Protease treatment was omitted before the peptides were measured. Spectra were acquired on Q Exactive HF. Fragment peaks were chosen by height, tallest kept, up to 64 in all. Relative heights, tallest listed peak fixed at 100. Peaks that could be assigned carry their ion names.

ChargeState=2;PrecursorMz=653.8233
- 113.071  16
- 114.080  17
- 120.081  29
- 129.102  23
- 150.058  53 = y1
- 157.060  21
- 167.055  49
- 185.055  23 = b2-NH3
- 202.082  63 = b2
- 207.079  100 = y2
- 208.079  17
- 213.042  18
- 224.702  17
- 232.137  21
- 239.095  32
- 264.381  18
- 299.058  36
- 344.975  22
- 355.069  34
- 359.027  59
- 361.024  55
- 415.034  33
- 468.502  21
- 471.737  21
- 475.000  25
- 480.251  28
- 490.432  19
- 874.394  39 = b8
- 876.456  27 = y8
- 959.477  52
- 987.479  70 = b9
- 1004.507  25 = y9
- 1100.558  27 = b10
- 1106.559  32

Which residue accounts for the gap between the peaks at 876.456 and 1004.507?
It works out to 128.051, which fits glutamine (Q) (residue mass 128.059).

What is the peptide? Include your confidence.
SNTQAERSIIGM
Conf.: 99%

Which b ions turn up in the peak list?
b2, b8, b9 and b10.